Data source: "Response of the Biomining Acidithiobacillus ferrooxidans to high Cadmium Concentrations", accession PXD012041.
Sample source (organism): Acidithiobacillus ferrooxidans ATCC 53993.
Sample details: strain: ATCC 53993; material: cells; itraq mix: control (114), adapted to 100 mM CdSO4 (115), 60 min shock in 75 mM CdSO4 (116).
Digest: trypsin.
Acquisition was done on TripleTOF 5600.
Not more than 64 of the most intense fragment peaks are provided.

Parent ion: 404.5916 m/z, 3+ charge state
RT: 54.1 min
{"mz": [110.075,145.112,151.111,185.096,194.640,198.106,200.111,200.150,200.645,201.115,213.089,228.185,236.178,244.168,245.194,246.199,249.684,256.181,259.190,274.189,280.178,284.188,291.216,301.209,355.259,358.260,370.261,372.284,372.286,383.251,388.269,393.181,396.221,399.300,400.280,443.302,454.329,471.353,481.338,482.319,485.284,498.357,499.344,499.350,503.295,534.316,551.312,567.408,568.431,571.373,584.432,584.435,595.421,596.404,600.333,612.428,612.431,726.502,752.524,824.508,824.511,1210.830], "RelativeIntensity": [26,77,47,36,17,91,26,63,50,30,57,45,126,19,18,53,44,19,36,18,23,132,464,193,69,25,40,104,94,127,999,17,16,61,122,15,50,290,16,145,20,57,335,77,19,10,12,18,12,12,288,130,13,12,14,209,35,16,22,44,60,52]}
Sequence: [iTRAQ4plex]-RVVLPDPK[iTRAQ4plex]
P(correct): 99%
Formula: C50[13C]6H98N14[15N]2O13
Calculated monoisotopic mass: 1210.7641 Da
Precursor error: -9.2 ppm
Intensity explained: 61%
Bonds covered: 7 of 7
Protein match: Small ribosomal subunit protein uS7 (rpsG, B5ELX5)
Protein positions: 10-17
Precursor neutral mass: 1210.753 Da
Stretches of unproven order: none
Peak labels:
291.216: y1
388.269: y2
194.640: y2^2
503.295: y3
301.209: b1
151.111: b1^2
400.280: b2
200.645: b2^2
499.344: b3
612.431: b4
824.511: b6
274.189: y1-NH3
485.284: y3-H2O
383.251: b2-NH3
481.338: b3-H2O
482.319: b3-NH3
372.284: a2
471.353: a3
584.435: a4
213.089: PD internal